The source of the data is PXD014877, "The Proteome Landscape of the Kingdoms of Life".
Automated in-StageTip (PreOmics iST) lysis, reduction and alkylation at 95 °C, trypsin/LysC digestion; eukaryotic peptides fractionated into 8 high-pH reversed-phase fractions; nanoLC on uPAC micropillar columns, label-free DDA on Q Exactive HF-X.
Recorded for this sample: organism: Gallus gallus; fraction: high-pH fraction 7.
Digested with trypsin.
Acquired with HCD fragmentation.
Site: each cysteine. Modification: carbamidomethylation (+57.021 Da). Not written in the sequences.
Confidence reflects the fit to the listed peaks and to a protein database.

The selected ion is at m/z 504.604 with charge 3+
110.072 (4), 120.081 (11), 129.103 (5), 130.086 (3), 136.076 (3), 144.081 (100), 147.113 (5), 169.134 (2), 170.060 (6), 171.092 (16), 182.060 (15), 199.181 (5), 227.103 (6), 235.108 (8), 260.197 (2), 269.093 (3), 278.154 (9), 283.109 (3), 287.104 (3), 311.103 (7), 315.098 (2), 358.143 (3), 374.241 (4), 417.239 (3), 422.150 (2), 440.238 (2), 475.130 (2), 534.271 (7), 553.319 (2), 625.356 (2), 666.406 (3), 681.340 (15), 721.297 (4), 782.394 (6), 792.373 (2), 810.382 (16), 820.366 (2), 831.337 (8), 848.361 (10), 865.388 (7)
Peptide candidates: {"DFPTSNALLLHQR": "fairly high, 90%"}
Modified residues: none
Elemental formula: C67H106N20O20
Calculated mass: 1510.7892 Da
Share of listed intensity explained: 11%
Bonds covered: 4 of 12
From protein: C2H2-type domain-containing protein (LOC426821, A0A8V0XII5)
Location: 364-376
Stretches of unproven order: D1-F2, P3-L8, H11-R13
What each peak is:
440.24 y3
553.32 y4
666.41 y5
625.36 y11++
417.24 y11+++
235.11 a2
110.07 immonium H
120.08 immonium F